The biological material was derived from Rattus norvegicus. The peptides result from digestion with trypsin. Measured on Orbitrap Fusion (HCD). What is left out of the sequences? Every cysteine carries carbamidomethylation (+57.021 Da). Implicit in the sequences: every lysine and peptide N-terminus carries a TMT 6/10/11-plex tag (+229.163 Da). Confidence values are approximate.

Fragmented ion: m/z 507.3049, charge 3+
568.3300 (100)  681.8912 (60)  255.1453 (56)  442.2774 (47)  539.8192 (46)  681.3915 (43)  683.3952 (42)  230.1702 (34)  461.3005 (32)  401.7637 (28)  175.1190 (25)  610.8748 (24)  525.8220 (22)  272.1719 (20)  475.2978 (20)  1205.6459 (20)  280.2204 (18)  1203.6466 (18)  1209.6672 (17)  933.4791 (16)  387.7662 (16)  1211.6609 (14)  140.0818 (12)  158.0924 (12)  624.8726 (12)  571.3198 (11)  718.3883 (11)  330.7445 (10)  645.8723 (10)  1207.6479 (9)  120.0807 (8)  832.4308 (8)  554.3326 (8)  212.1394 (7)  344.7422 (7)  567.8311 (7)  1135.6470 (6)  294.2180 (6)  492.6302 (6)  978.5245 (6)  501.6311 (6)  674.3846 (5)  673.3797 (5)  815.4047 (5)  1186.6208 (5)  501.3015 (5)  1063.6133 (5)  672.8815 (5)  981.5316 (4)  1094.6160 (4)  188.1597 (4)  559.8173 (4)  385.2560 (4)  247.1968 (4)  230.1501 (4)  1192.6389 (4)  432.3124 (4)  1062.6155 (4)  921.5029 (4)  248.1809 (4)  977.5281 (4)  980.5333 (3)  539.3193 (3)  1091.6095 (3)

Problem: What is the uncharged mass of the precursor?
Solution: 1518.893 Da, where the mass equals 3 times (m/z − 1.00728).

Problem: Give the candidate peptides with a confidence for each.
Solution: KTNFEGLPR
Confidence: 99%

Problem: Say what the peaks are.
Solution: imm. F 120.0807, y1-17 158.0924, y1 175.1190, intact tag 230.1702, y2-17 255.1453, y2 272.1719, b1(2+) 294.2180, b2(2+) 344.7422, y3 385.2560, b3(2+) 401.7637, y4 442.2774, b4(2+) 475.2978, p-18(3+) 501.3015, p-17(3+) 501.6311, b5(2+) 539.8192, b6-17(2+) 559.8173, b6(2+) 568.3300, y5 571.3198, b7(2+) 624.8726, y6 718.3883, y7-17 815.4047, y7 832.4308, y8 933.4791, b6 1135.6470